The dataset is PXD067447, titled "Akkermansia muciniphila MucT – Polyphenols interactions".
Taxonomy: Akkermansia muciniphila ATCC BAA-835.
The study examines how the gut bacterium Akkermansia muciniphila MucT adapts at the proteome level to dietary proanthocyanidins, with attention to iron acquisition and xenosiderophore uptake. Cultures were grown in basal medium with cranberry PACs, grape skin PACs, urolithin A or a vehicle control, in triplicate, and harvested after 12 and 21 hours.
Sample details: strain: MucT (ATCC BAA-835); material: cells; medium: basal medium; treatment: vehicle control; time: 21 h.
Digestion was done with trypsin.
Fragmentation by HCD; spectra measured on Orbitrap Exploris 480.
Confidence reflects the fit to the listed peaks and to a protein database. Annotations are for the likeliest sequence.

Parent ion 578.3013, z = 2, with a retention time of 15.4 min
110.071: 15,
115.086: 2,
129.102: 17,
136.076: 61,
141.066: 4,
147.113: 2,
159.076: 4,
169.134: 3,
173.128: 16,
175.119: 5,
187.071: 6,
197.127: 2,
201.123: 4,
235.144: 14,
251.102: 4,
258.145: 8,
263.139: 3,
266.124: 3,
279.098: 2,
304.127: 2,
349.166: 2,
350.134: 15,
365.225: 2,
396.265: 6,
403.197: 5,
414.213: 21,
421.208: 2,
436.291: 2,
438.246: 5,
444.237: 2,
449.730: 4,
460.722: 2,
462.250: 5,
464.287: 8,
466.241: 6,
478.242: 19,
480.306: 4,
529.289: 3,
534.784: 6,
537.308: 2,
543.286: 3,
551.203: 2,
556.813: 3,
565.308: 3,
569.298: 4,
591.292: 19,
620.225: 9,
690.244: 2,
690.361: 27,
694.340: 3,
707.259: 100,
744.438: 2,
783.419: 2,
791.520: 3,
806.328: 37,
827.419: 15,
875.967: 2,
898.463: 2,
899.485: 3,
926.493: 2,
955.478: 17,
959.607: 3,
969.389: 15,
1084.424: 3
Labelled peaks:
| m/z | ion |
|---|---|
| 175.119 | y1 |
| 349.166 | y2 |
| 462.250 | y3 |
| 591.292 | y4 |
| 690.361 | y5 |
| 827.419 | y6 |
| 414.213 | y6^2+ |
| 898.463 | y7 |
| 449.730 | y7^2+ |
| 955.478 | y8 |
| 478.242 | y8^2+ |
| 534.784 | y9^2+ |
| 201.123 | b2 |
| 258.145 | b3 |
| 466.241 | b5 |
| 565.308 | b6 |
| 444.237 | y3-H2O |
| 173.128 | a2 |
| 438.246 | a5 |
| 569.298 | p-H2O^2+ |
| 266.124 | internal GAH |
| 110.071 | immonium H |
Proposed peptides:
  SLGAHVEIC[Propionamide]R: strong
Molecular formula: C48H82N16O15S
Monoisotopic mass: 1154.5866 Da
Error: +1.2 ppm
Share of listed intensity explained: 36%
Species: Akkermansia muciniphila
Neutral mass: 1154.588 Da
Stretches of unproven order: none